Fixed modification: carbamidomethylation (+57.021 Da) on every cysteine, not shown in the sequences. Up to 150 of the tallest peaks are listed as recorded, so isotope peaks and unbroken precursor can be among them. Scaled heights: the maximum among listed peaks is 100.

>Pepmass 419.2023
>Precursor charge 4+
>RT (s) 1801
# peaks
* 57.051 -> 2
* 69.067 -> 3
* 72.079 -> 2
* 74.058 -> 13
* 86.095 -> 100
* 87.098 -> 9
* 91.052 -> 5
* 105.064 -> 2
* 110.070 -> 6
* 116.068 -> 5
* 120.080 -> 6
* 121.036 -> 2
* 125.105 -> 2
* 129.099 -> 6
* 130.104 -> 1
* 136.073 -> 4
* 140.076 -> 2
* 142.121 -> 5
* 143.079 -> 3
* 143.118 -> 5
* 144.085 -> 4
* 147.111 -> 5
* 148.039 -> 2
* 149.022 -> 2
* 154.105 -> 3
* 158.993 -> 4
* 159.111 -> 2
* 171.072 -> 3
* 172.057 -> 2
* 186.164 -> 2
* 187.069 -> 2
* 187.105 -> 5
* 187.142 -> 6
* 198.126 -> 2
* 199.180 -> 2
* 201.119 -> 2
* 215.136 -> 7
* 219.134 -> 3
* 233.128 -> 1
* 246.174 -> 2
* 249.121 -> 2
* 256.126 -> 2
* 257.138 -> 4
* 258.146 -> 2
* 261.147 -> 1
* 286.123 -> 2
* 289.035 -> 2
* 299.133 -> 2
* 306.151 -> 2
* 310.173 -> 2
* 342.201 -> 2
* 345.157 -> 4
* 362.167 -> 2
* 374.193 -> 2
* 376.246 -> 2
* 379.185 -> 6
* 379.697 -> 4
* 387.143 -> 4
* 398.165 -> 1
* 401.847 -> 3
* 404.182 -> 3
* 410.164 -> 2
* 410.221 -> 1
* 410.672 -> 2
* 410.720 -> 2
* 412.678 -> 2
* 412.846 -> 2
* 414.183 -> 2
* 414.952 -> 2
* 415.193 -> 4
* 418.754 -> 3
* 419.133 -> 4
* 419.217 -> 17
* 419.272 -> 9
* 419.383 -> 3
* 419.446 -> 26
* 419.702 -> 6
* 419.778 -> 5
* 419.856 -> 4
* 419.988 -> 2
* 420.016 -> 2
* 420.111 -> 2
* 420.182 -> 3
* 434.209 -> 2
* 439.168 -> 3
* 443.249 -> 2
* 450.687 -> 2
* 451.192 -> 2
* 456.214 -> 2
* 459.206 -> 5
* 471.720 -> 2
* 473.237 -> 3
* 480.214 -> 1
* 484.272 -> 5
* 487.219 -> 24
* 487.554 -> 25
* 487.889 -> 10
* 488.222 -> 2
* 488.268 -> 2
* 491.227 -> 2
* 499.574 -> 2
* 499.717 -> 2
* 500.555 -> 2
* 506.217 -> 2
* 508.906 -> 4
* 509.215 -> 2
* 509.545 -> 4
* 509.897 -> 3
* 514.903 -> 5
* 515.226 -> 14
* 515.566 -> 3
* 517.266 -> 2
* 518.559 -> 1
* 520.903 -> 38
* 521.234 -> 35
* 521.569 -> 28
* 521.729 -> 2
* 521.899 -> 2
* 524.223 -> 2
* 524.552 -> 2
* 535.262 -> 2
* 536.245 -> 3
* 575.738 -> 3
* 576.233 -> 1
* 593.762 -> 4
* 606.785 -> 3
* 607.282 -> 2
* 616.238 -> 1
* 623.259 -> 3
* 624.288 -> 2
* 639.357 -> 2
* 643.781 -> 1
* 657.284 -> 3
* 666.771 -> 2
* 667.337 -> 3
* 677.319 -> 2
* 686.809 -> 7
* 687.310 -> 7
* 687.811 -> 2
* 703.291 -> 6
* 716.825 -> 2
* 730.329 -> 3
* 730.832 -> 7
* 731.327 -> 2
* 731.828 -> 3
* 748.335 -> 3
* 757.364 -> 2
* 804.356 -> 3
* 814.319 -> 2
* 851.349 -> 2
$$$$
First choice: ITSCRPSDFHYYK
Confidence in the match: 90%
PTMs: only the fixed ones
Monoisotopic mass: 1672.7668 Da
Mass error: +7.9 ppm
Bond coverage: 9 of 12
Observed mass: 1672.780 Da
Residues whose order the peaks leave open: R5-P6, S7-D8, F9-H10
Assigned peaks: 86.095 (Imm-L/I), 520.903 (y12^3), 521.234 (y12^3 iso1), 521.569 (y12^3 iso2), 487.554 (y11^3 iso1), 487.219 (y11^3), 487.889 (y11^3 iso2), 87.098 (Imm-L/I iso1), 215.136 (b2), 686.809 (y10^2), 687.310 (y10^2 iso1), 379.185 (y5^2), 187.142 (a2), 110.070 (Imm-H), 120.080 (Imm-F), 147.111 (y1), 459.206 (b8^2), 136.073 (Imm-Y), 730.329 (y11^2), 509.897 (b12^3), 473.237 (y3), 606.785 (y9^2), 310.173 (y2), 450.687 (b8-NH3^2), 488.222 (y11^3 iso3), 687.811 (y10^2 iso2), 451.192 (b8-NH3^2 iso1), 757.364 (y5), 521.899 (y12^3 iso3), 524.223 (b9-NH3^2), 456.214 (y3-NH3), 607.282 (y9^2 iso1), 480.214 (y7^2)

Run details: Source organism: Morus alba. Conditions of this sample: material: suspension culture cells; extract: total protein, phenol extraction, tryptic digest. Proteins were subjected to digestion with trypsin. The spectra come from 6550 iFunnel Q-TOF LC/MS, and fragmentation was by CID.